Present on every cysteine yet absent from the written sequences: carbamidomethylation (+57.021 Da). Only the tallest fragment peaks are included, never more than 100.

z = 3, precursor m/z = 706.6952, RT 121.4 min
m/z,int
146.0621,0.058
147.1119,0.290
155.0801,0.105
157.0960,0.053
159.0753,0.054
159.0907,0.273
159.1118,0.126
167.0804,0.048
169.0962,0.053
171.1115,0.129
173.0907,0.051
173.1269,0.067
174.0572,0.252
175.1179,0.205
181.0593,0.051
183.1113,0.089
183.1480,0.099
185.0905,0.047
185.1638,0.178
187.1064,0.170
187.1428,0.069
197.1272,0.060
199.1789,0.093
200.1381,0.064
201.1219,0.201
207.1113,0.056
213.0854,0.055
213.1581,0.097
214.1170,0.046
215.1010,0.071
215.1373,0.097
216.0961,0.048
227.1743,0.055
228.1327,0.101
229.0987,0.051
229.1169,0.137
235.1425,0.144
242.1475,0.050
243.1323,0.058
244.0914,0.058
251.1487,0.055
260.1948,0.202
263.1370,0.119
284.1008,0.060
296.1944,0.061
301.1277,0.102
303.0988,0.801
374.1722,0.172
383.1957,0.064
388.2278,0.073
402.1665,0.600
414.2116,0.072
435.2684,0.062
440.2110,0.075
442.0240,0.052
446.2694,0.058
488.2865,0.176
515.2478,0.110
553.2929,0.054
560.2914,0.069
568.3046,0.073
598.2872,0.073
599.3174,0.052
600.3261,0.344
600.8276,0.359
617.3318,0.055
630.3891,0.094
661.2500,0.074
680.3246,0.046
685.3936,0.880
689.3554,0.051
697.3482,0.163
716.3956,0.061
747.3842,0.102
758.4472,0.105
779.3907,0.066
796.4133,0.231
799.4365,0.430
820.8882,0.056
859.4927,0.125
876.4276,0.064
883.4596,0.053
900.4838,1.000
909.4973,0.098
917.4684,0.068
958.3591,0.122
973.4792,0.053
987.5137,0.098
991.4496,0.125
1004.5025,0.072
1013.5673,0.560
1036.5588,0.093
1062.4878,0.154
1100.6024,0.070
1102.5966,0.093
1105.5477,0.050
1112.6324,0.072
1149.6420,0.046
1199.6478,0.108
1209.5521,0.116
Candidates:
- DLKPENVLFADEGEDSVLK: probable
PTMs: none
Calculated mass: 2117.0528 Da
Protein match: Ribosomal protein S6 kinase (RPS6KA4, A0A671U4D1)
Taxon: Sparus aurata
Assignments: 147.1119 -> y1, 201.1219 -> a2, 215.1373 -> y4-NH3++, 229.1169 -> b2, 260.1948 -> y2, 680.3246 -> b6-NH3, 697.3482 -> b6, 747.3842 -> y7, 779.3907 -> b7-NH3, 796.4133 -> b7, 876.4276 -> y8, 909.4973 -> b8, 991.4496 -> y9, 1062.4878 -> y10, 1209.5521 -> y11

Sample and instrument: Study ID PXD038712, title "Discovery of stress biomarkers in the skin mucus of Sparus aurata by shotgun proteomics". The origin of the sample is Sparus aurata. The sample: material: skin mucus; treatment: hypoxia. Digestion enzyme: trypsin. Analysis was carried out on Q Exactive.